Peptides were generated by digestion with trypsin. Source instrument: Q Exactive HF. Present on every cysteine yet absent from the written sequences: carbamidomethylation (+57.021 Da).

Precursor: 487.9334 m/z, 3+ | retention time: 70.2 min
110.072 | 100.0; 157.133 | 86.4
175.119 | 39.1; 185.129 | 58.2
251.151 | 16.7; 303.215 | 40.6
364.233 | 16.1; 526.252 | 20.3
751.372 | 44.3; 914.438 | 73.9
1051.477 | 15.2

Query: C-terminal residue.
R, that is, arginine.

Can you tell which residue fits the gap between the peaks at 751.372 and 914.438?
Gap 163.066: tyrosine (Y), residue mass 163.063.

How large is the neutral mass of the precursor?
Mass (neutral) 1460.778 Da, computed as (m/z − 1.00728) × 3.

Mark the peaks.
175.119 y1 +R | 303.215 y2 +K | 751.372 y6 | 914.438 y7 +Y | 526.252 y8(2+) +H | 185.129 b2 +IA | 157.133 a2 | 251.151 int LH | 364.233 int LLH | 110.072 Imm-H

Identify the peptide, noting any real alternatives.
IALLHYFDGEKR
How sure: 99%

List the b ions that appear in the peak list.
b2.